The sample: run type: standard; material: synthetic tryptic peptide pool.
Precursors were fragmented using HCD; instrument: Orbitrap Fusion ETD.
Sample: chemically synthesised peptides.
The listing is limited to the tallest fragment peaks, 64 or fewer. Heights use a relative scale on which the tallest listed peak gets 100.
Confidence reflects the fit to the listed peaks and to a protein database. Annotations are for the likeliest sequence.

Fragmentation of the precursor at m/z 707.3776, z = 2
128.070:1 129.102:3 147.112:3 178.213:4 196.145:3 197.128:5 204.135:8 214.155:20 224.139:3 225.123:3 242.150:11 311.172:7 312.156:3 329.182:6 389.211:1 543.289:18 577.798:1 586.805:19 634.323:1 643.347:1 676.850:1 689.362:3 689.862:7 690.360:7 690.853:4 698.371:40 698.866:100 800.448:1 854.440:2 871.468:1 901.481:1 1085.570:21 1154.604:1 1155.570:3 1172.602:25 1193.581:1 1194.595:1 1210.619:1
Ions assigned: 129.102 y1-18, 147.112 y1, 204.135 y2, 214.155 a2, 224.139 b2-18, 225.123 b2-17, 242.150 b2, 311.172 b3-18, 312.156 b3-17, 329.182 b3, 389.211 y4, 543.289 y6, 577.798 y12-18^2, 586.805 y12^2, 634.323 b13^2, 643.347 y13^2, 698.371 precursor-18^2, 698.866 precursor-17^2, 854.440 b8-17, 871.468 b8, 901.481 y9, 1085.570 y11, 1155.570 y12-17, 1172.602 y12, 1193.581 b12-17, 1194.595 b12-17 isotope, 1210.619 b12
Putative IDs:
1. QISPSTRTPGGQGK [0.99]
Explained intensity: 89% | Bonds covered: 8 of 13